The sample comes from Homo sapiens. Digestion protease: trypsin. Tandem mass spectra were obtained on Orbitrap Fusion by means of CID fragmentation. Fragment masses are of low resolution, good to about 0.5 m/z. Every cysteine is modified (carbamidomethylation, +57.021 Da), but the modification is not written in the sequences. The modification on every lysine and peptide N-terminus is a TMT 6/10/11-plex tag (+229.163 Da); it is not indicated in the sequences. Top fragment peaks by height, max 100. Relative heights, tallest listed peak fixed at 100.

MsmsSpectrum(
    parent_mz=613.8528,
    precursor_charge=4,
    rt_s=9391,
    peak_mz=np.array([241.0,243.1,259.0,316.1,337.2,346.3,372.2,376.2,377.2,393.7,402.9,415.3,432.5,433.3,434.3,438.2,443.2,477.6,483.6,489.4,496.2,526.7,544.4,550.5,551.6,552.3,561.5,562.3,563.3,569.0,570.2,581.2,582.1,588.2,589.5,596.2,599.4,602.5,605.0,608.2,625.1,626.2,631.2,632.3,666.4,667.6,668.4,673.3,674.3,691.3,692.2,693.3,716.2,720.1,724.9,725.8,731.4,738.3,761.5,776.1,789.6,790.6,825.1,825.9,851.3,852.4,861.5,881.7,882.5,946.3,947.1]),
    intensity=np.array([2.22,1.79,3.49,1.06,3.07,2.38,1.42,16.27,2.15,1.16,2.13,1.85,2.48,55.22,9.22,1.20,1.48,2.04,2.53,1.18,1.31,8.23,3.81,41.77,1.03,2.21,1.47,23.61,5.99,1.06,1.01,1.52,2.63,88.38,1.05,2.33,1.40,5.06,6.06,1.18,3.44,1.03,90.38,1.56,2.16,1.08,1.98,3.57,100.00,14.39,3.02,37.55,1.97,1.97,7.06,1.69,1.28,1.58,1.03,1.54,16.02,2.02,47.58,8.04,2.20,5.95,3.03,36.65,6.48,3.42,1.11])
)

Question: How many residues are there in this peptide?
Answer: 16 residues in total.

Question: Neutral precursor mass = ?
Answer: Result 2451.382 Da; calc: (m/z − 1.00728) × 4.

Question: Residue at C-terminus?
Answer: Lysine, K.

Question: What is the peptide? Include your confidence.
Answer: KLQDFASTVEALEEGK, 99%

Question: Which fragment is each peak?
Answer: 376.2 y1, 433.3 y2, 562.3 y3, 691.3 y4, 346.3 y4²⁺, 402.9 y5²⁺, 552.3 y8²⁺, 724.9 b9²⁺, 789.6 b10²⁺, 825.1 b11²⁺, 881.7 b12²⁺, 946.3 b13²⁺, 377.2 y1 13C, 434.3 y2 13C, 563.3 y3 13C, 692.2 y4 13C

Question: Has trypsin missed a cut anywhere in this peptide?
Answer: Missed after K1; count 1.